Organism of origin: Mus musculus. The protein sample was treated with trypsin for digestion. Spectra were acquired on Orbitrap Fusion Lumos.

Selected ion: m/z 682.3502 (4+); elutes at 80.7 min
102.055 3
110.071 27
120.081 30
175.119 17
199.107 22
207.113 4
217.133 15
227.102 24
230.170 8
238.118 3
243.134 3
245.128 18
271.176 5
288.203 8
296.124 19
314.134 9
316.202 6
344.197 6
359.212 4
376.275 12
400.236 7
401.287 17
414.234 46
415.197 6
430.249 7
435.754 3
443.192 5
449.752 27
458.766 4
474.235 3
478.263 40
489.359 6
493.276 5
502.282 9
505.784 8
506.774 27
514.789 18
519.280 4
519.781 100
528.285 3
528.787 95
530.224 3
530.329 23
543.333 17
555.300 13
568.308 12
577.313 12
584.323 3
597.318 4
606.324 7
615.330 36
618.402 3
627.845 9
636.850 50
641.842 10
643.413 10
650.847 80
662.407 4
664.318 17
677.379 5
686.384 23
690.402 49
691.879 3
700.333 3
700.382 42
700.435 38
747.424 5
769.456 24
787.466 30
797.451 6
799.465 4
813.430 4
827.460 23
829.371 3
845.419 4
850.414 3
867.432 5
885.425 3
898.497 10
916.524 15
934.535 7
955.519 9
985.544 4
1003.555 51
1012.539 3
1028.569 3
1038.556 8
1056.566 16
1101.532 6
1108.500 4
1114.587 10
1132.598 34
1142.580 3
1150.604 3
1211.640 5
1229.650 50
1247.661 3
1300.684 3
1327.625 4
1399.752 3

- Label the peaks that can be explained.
  175.119 (y1); 288.203 (y2); 401.287 (y3); 530.329 (y4); 643.413 (y5); 700.435 (y6); 867.432 (y7); 1101.532 (y9); 1327.625 (y11); 664.318 (y11++); 359.212 (b1); 430.249 (b2); 543.333 (b3); 690.402 (b4); 827.460 (b5); 414.234 (b5++); 898.497 (b6); 449.752 (b6++); 955.519 (b7); 478.263 (b7++); 1056.566 (b8); 528.787 (b8++); 577.313 (b9++); 1300.684 (b10); 650.847 (b10++); 1399.752 (b11); 700.382 (b11++); 813.430 (b13++); 271.176 (y2-NH3); 769.456 (y7-H3PO4); 916.524 (y8-H3PO4); 458.766 (y8-H3PO4++); 1003.555 (y9-H3PO4); 502.282 (y9-H3PO4++); 1132.598 (y10-H3PO4); 1229.650 (y11-H3PO4); 615.330 (y11-H3PO4++); 1038.556 (b8-H2O); 519.781 (b8-H2O++); 568.308 (b9-H2O++); 641.842 (b10-H2O++); 662.407 (a4); 799.465 (a5); 1028.569 (a8); 199.107 (internal-TP); 217.133 (internal-PF-CO); 227.102 (internal-PE); 243.134 (internal-LE); 245.128 (internal-PF); 296.124 (internal-PES-H2O); 314.134 (internal-PES); 344.197 (internal-PFV); 102.055 (E immonium); 110.071 (H immonium); 120.081 (F immonium); 230.170 (cleaved tag)

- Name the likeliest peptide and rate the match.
  [+229.1629]-EAIFHAGTPFVPESFS[+79.9663]GLELLR
Match confidence: 90%
Other contenders: [+229.1629]-EAIFHAGTPFVPES[+79.9663]FSGLELLR, 5%

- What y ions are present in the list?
  y1, y2, y3, y4, y5, y6, y7, y9 and y11.

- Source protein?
  Myozenin-3 (Myoz3, Q8R4E4), residues 202 to 223.

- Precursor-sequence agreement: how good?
  A theoretical m/z of 682.3503 puts the error at -0.1 ppm.